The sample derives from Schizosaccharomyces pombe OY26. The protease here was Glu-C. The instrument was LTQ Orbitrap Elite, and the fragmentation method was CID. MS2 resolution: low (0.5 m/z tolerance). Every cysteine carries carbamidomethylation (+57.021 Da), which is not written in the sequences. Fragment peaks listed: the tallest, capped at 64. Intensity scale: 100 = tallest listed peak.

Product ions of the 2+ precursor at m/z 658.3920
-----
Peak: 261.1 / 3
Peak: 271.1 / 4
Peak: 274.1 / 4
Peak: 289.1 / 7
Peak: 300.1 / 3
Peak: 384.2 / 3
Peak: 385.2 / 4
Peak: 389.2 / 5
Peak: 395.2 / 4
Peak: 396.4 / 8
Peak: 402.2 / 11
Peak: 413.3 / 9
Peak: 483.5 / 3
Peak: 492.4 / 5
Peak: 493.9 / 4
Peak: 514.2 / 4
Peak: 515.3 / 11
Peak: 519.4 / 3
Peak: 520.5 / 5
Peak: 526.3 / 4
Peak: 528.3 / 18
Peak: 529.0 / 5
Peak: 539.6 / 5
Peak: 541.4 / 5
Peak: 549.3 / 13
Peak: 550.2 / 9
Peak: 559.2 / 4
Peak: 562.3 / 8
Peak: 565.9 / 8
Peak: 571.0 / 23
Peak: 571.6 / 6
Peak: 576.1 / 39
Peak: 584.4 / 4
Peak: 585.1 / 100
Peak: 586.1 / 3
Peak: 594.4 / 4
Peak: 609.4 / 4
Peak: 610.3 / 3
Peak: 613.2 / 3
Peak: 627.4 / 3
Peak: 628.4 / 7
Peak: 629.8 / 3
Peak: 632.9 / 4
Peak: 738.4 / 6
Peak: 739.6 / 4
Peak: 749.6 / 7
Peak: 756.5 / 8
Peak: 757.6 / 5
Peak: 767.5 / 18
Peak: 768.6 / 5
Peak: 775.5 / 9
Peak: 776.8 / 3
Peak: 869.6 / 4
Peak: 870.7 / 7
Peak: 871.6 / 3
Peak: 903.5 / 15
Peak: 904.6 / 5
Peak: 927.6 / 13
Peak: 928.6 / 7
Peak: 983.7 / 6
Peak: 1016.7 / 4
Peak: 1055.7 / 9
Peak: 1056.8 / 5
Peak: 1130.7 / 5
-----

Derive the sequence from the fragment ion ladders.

The precursor, m/z 658.3920 with charge state 2+, has neutral mass 1314.769 Da.

y series, reading in from the C-terminus, initial value water plus a proton (19.018):
y2 261.1: +242.1 = a gap (could be E + L/I, or K/Q + N, in either order)
y3 389.2: +128.1 = K/Q
y4 549.3: +160.1 = C(+57.02)
y6 775.5: +226.2 = a gap (could be E + P, or L/I + L/I, in either order)
y7 903.5: +128.0 = K/Q
y8 1016.7: +113.2 = L/I
y9 1130.7: +114.0 = N
The gap from the last y ion to the whole peptide (MH+) is 185.1, which corresponds to a gap (could be A + N, or G + K/Q, in either order)

b ions read from the N-terminal end; the starting point is a proton (1.007):
b ion 300.1: +299.1 = a gap (could be L/I + W, in either order)
b ion 413.3: +113.2 = L/I
b ion 541.4: +128.1 = K/Q
b ion 767.5: +226.1 = a gap (could be E + P, or L/I + L/I, in either order)
b ion 927.6: +160.1 = C(+57.02)
b ion 1055.7: +128.1 = K/Q
From the last b ion up to MH+ less water: 242.1 = a gap (could be E + L/I, or K/Q + N, in either order)

That gives <gap 185.1>NL(K/Q)<gap 226.1>C(K/Q)<gap 242.1>; these steps do not settle the rest. L is written for L/I.

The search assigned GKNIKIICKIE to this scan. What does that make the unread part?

185.1 = GK (calculated 185.116)
226.1 = II (calculated 226.168)
242.1 = IE (calculated 242.127)
The whole peptide comes to 1314.769 Da, against 1314.769 measured.

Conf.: almost certain, 99%
Peak labels:
y2 261.1
y3 389.2
y4 549.3
y6 775.5
y7 903.5
y8 1016.7
y9 1130.7
y9++ 565.9
b3 300.1
b4 413.3
b5 541.4
b7 767.5
b8 927.6
b9 1055.7
b9++ 528.3
b10++ 585.1
b4-H2O 395.2
b4-NH3 396.4
b7-H2O 749.6
b10-H2O++ 576.1
a4 385.2
b7 isotope 768.6
y7 isotope 904.6
b8 isotope 928.6
b9 isotope 1056.8